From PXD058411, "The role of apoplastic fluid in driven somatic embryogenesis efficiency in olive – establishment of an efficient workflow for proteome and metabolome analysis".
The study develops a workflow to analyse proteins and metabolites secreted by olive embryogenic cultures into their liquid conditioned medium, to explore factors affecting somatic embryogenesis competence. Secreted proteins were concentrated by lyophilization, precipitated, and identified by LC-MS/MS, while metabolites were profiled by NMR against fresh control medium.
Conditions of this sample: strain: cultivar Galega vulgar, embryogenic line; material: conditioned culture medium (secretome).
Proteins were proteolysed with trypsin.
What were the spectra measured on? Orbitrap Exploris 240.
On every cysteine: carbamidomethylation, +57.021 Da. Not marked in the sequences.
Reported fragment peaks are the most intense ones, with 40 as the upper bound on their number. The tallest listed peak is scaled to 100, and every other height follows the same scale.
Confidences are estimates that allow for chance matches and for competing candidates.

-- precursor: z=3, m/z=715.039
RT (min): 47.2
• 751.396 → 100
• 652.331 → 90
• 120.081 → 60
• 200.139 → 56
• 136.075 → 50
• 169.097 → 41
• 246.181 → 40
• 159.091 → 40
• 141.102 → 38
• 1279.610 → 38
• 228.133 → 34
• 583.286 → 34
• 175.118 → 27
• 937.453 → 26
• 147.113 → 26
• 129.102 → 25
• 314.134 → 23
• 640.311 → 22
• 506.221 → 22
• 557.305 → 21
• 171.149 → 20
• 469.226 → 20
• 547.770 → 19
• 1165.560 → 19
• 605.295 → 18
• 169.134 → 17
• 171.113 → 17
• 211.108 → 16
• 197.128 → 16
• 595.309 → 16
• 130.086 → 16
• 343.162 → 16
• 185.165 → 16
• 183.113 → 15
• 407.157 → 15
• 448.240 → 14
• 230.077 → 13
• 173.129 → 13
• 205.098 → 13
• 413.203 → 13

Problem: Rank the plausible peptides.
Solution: APVQAHFGELDNIVGFSDVK, probable, 90%

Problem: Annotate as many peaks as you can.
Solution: 120.081 is imm F | 129.102 is y1-18 | 130.086 is y1-17 | 141.102 is a2 | 147.113 is y1 | 169.097 is b2 | 169.134 is int. PV-28 | 197.128 is int. PV | 200.139 is int. VQ-28 | 205.098 is int. FG | 228.133 is int. VQ | 230.077 is int. DN | 246.181 is y2 | 343.162 is int. LDN | 407.157 is int. GFSD | 448.240 is y4 | 469.226 is b9(2+) | 583.286 is b11(2+) | 595.309 is y5 | 640.311 is b12(2+) | 652.331 is y6 | 937.453 is b9 | 1165.560 is b11 | 1279.610 is b12

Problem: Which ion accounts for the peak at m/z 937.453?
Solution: At m/z 937.453 the ion is b9, which denotes the first 9 residues (APVQAHFGE), charge 1+.

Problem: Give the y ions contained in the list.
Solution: y1, y2, y4, y5 and y6.

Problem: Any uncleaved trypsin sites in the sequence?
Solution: Zero missed sites.